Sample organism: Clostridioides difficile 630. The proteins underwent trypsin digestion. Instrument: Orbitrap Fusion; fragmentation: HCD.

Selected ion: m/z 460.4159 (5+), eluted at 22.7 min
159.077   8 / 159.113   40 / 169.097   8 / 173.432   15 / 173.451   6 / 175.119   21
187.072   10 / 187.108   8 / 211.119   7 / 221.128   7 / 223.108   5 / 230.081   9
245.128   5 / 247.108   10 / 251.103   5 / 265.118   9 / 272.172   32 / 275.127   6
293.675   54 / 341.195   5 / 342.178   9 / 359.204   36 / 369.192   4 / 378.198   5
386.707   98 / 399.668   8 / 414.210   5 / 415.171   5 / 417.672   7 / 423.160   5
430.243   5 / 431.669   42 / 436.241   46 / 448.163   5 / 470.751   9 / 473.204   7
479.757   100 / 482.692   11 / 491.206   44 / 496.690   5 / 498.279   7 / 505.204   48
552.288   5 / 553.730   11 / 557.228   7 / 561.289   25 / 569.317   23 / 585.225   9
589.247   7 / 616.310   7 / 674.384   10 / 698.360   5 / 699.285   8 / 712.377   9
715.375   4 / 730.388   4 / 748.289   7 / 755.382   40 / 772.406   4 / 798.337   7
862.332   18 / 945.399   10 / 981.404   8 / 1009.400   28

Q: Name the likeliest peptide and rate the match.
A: {"YM[+15.9949]HHYNFPAYSVGEARPSR": "99%"}

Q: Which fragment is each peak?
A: internal GE-CO (159.077); internal SV-CO (159.113); internal PA (169.097); y1 (175.119); internal GE (187.072); internal SV (187.108); internal YS-CO (223.108); y2-NH3 (245.128); b2-CH4SO (247.108); internal YS (251.103); internal HH (275.127); y5²⁺ (293.675); y3-H2O (341.195); y3-NH3 (342.178); y3 (359.204); y7-NH3²⁺ (378.198); y7²⁺ (386.707); internal GEAR (414.210); internal HYN (415.171); b6-NH3²⁺ (423.160); b6²⁺ (431.669); y8²⁺ (436.241); b3 (448.163); y9-H2O²⁺ (470.751); y9²⁺ (479.757); b7-NH3²⁺ (496.690); y4-NH3 (498.279); b7²⁺ (505.204); y10-H2O²⁺ (552.288); b8²⁺ (553.730); a4 (557.228); y10²⁺ (561.289); y5-NH3 (569.317); b4 (585.225); b9²⁺ (589.247); y6-NH3 (698.360); b5 (748.289); y7-NH3 (755.382); y7 (772.406); b6-CH4SO (798.337); b6 (862.332); b7-CH4SO (945.399); a7 (981.404); b7 (1009.400)